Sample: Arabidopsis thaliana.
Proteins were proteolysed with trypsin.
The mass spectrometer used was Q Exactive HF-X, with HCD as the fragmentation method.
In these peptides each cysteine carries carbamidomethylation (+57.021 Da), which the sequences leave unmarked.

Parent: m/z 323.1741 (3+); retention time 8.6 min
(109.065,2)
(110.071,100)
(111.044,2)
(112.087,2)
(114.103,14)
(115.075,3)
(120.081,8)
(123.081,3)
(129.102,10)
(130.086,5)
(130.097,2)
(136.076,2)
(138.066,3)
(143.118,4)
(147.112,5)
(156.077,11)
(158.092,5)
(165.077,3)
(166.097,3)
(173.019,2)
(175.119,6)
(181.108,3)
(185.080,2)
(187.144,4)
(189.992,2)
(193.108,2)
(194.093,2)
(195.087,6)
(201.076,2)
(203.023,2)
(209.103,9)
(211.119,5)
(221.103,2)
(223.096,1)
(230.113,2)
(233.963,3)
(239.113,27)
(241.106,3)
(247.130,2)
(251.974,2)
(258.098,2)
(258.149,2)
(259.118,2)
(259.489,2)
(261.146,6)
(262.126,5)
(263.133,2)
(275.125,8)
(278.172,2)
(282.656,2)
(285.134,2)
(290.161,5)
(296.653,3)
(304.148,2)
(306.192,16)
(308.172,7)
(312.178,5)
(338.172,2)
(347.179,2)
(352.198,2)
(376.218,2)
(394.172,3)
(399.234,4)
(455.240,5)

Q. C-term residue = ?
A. Lysine (K)

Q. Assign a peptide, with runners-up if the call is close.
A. HAVFHTQK [confident]

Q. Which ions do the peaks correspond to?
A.
- imm H, 110.071
- imm F, 120.081
- y1-H2O, 129.102
- y1-NH3, 130.086
- y1, 147.112
- a2, 181.108
- b2, 209.103
- HT-CO internal, 211.119
- HT-H2O internal, 221.103
- TQ internal, 230.113
- HT internal, 239.113
- FH internal, 285.134
- b3-H2O, 290.161
- b5^2+, 296.653
- b3, 308.172
- b6-H2O^2+, 338.172
- b6^2+, 347.179
- y3, 376.218
- b4, 455.240

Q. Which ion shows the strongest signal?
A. m/z 110.071 is due to imm H, that is, the immonium ion of histidine.

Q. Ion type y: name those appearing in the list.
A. y1 and y3.